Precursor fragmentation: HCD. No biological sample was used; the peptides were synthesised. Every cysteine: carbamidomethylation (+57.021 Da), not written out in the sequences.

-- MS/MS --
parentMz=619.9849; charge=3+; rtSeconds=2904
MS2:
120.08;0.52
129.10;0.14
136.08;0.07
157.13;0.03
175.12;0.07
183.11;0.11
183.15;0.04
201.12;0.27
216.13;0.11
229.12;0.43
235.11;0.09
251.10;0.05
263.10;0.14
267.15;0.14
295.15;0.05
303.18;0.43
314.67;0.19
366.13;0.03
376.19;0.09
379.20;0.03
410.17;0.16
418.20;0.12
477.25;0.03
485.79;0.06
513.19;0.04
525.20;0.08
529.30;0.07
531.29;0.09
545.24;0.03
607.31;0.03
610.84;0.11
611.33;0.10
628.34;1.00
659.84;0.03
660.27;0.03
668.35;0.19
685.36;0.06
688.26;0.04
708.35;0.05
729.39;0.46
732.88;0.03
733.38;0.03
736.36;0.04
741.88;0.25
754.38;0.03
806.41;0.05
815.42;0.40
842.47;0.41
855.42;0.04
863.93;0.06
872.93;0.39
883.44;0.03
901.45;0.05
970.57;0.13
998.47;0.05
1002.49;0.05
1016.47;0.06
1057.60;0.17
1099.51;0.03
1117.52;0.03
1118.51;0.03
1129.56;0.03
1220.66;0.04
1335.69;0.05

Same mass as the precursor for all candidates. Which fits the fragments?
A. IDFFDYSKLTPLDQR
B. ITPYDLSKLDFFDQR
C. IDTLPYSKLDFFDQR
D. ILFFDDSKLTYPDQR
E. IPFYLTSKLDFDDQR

IDFFDYSKLTPLDQR (A).

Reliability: 99%
Peak labels: 175.12: y1 | 303.18: y2 | 418.20: y3 | 531.29: y4 | 628.34: y5 | 314.67: y5++ | 729.39: y6 | 842.47: y7 | 970.57: y8 | 485.79: y8++ | 1057.60: y9 | 529.30: y9++ | 1220.66: y10 | 610.84: y10++ | 1335.69: y11 | 668.35: y11++ | 741.88: y12++ | 815.42: y13++ | 872.93: y14++ | 229.12: b2 | 376.19: b3 | 1016.47: b8 | 1129.56: b9 | 659.84: y11-NH3++ | 732.88: y12-H2O++ | 806.41: y13-H2O++ | 863.93: y14-H2O++ | 201.12: a2 | 216.13: SK internal | 235.11: DF-CO internal | 251.10: YS internal | 263.10: DF internal | 267.15: FF-CO internal | 295.15: FF internal | 366.13: DYS internal | 379.20: YSK internal | 410.17: DFF internal | 513.19: FDYS internal | 525.20: DFFD internal | 120.08: imm. F | 136.08: imm. Y | 733.38: y12-H2O++ M+1